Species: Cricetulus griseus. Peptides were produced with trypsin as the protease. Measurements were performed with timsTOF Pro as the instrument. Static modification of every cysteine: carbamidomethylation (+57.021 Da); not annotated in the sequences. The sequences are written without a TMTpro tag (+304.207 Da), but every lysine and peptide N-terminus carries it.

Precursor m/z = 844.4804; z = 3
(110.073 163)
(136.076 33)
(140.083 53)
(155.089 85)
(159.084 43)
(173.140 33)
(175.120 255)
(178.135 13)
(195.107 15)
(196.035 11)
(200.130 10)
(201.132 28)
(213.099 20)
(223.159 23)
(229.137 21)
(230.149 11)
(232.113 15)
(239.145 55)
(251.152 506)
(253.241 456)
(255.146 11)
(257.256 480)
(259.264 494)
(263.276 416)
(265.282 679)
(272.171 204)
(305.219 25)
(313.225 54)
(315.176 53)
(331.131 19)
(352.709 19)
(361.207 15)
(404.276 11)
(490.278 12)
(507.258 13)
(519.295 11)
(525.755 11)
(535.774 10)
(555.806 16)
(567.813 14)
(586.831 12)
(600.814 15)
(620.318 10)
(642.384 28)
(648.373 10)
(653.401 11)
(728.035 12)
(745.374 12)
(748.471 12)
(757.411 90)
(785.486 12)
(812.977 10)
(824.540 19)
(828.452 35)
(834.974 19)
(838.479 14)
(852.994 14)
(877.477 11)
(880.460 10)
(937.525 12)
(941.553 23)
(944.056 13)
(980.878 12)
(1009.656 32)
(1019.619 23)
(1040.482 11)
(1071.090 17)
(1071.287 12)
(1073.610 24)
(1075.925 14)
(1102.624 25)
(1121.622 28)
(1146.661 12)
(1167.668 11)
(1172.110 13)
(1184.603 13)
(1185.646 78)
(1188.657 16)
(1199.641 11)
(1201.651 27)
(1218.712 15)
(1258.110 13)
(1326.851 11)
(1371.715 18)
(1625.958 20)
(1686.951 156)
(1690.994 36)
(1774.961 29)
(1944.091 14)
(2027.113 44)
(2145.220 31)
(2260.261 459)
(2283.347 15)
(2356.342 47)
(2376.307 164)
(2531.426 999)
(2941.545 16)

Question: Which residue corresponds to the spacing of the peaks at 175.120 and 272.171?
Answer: The separation is 97.051, consistent with proline (P) at residue mass 97.053.

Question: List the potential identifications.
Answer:
1) SLHDALCVLAQTVKDPR | 99%

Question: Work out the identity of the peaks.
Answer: 110.07 [immonium H]; 175.12 [y1]; 255.15 [y2-NH3]; 272.17 [y2]; 600.81 [b8++]; 642.38 [b3]; 757.41 [b4]; 828.45 [b5]; 838.48 [p-H2O+++]; 941.55 [b6]; 1019.62 [y6]; 1121.62 [b15-H2O++]; 1218.71 [y8]; 1686.95 [y12-NH3]; 2027.11 [y15]; 2145.22 [b14]; 2260.26 [b15]; 2531.43 [p]

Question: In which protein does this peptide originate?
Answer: T-complex protein 1 subunit beta (Cct2, G3HZ42), residues 389 to 405.

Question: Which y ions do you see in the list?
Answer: y1, y2, y6, y8 and y15.

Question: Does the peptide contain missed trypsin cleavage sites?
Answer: 1 skipped, after K14.